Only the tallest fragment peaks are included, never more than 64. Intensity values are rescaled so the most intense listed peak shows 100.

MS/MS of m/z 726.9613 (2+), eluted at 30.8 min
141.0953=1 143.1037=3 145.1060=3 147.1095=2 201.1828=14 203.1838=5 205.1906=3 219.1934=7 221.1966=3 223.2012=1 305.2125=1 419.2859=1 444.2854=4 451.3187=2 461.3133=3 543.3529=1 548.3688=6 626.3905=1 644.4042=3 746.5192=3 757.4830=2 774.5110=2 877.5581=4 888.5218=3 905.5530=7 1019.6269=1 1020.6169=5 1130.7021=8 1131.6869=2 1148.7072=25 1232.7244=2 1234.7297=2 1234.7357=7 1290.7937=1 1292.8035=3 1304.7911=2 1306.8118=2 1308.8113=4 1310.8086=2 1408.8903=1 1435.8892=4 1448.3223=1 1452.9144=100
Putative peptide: (itraq8)-RVTIMPK(itraq8), 90%
Chemical formula: C51[13C]14H117N17[15N]2O15S | Precursor error: -1.9 ppm | Matched intensity: 53% | Bonds covered: 4 of 6 | Measured neutral mass: 1451.908 Da
Fragment ions:
305.2125	intact tag
451.3187	y1
461.3133	b1
543.3529	b2-NH3
548.3688	y2
644.4042	b3-NH3
746.5192	a4
757.4830	b4-NH3
774.5110	b4
877.5581	a5
888.5218	b5-NH3
905.5530	b5
1452.9144	parent

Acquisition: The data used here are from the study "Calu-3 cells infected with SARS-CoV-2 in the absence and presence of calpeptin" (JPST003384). Organism(s): Homo sapiens. The sample: strain: Calu-3; material: cells. Proteins were proteolysed with trypsin. Instrument = TripleTOF 5600.